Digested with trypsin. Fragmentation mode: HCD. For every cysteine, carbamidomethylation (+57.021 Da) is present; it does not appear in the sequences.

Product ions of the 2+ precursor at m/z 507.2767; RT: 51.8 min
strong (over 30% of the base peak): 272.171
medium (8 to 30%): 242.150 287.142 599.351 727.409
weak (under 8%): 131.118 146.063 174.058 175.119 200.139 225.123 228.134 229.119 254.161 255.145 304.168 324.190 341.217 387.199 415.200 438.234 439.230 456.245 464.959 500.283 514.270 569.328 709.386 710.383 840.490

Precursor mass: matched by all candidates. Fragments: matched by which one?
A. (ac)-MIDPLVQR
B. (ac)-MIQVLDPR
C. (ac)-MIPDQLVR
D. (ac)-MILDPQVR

B fits best.

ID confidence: 0.99
Ions assigned: 175.12 (y1); 272.17 (y2); 387.20 (y3); 500.28 (y4); 599.35 (y5); 727.41 (y6); 840.49 (y7); 174.06 (b1); 287.14 (b2); 415.20 (b3); 514.27 (b4); 254.16 (y2-H2O); 255.15 (y2-NH3); 710.38 (y6-NH3); 146.06 (a1); 200.14 (int QV-CO); 228.13 (int QV); 229.12 (int LD); 242.15 (int IQ); 341.22 (int IQV); 456.25 (int QVLD)